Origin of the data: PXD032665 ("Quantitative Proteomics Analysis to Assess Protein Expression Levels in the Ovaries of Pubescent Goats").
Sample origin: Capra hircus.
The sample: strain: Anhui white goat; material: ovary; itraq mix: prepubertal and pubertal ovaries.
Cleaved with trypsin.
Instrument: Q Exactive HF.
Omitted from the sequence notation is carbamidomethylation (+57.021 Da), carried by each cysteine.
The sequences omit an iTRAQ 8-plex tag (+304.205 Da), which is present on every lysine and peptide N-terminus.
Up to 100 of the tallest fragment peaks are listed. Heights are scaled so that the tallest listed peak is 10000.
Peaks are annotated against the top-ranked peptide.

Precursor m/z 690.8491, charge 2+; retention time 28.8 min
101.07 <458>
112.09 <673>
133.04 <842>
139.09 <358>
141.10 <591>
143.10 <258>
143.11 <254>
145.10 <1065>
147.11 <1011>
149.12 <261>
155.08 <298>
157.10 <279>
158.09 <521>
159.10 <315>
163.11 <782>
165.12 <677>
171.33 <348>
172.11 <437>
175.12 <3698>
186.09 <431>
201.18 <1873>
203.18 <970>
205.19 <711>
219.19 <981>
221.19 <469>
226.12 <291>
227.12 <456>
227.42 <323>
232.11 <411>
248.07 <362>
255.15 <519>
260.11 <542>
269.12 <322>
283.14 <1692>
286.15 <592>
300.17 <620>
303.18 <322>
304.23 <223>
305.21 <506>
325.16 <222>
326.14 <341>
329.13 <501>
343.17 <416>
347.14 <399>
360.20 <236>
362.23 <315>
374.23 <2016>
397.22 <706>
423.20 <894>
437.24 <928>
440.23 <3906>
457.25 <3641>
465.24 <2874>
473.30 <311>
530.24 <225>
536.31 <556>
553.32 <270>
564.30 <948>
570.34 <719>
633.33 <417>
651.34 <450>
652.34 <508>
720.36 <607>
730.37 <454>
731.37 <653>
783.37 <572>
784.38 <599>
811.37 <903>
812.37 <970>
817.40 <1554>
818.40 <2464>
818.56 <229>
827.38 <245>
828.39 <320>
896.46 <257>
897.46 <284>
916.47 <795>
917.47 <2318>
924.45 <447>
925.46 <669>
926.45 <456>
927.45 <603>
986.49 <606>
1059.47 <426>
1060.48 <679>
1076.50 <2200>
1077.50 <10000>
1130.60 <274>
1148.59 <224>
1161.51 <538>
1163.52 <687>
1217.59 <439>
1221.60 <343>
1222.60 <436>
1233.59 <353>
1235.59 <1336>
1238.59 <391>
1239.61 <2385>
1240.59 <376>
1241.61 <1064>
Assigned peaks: 175.12 [y1 +R] | 303.18 [y2 +Q] | 360.20 [y3 +G] | 457.25 [y4 +P] | 570.34 [y5 +L] | 730.37 [y6 +C] | 817.40 [y7 +S] | 916.47 [y8 +V] | 465.24 [b1 +C] | 651.34 [b3 +VS] | 811.37 [b4 +C] | 924.45 [b5 +L] | 158.09 [y1-NH3] | 286.15 [y2-NH3] | 343.17 [y3-NH3] | 440.23 [y4-NH3] | 553.32 [y5-NH3] | 633.33 [b3-H2O] | 437.24 [a1] | 536.31 [a2] | 783.37 [a4] | 896.46 [a5] | 283.14 [int(PGQ)] | 329.13 [int(VSC-H2O)] | 347.14 [int(VSC)] | 101.07 [imm(Q)] | 112.09 [imm(R-NH3)] | 133.04 [imm(C(cam))] | 897.46 [a5 isotope]
Sequences that fit: {"CVSCLPGQR": "confident, 99%"}
Calculated monoisotopic mass: 1379.6956 Da
Precursor error: -8.7 ppm
Matched intensity: 34%
Backbone bonds with an ion: 8 of 8
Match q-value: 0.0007
Order not fixed by the main ion series: none